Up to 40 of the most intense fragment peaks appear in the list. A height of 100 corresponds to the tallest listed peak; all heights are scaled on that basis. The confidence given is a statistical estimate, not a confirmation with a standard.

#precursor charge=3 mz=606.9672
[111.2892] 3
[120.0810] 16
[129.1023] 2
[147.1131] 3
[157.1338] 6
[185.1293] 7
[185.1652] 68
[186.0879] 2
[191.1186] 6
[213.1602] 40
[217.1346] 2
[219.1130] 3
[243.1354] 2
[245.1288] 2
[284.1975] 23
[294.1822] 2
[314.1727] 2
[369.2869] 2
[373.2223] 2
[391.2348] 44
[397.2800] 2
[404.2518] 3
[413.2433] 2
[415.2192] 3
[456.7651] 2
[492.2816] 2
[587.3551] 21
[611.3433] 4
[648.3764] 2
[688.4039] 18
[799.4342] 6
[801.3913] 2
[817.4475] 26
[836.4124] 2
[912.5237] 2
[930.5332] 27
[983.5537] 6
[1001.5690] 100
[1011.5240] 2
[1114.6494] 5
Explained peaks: 147.11 = y(1), 404.25 = y(3), 648.38 = y(5), 836.41 = y(14)(2+), 219.11 = b(2), 129.10 = y(1)-18, 191.12 = a(2), 120.08 = imm F
Peptide call: FANAEEFSQFMIKEK
Conf.: 0.90
Modified residues: none
Elemental formula: C83H123N19O25S
Monoisotopic mass: 1817.8658 Da
Intensity explained: 8%
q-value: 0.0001
Probable co-eluting peptide: VIALETPVPFK/2 at m/z 607.37, with 213.16 = b(2), 284.20 = b(3), 294.18 = y(2), 391.23 = y(3), 397.28 = b(4), 587.36 = y(5), 688.40 = y(6), 817.45 = y(7), 930.53 = y(8), 1001.57 = y(9), 1114.65 = y(10)

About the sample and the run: The study covers Nitratidesulfovibrio vulgaris str. Hildenborough and Methanococcus maripaludis S2. The sample: treatment: monoculture; material: whole cells; medium: CCMA medium, anaerobic, 37 °C; time: stationary phase. enzyme=trypsin. Which instrument and fragmentation? Orbitrap Exploris 480 and HCD.